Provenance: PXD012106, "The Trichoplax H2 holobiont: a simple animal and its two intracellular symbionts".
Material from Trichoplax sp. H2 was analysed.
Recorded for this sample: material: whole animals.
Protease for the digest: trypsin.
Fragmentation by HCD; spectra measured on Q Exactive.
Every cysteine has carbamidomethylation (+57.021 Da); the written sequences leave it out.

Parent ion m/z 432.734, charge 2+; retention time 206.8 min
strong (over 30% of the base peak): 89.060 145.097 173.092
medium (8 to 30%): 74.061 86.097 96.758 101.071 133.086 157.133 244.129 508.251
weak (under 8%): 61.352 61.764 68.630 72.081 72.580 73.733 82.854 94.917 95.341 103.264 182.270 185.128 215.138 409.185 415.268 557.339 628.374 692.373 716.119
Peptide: TAAIVM(ox)SR
Certainty: very strong
Share of listed intensity explained: 70%
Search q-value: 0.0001
From protein: Metallo-beta-lactamase domain-containing protein (TRIADDRAFT_37642, B3RTI2)
Stretches of unproven order: T1-A2, M6-R8
Marked peaks:
145.10,a2
173.09,b2
86.10,immonium L/I
244.13,b3
508.25,y4
157.13,internal AI-28
74.06,a1
628.37,y6-64
557.34,y5-64
409.19,y3
692.37,y6
185.13,internal AI
72.08,immonium V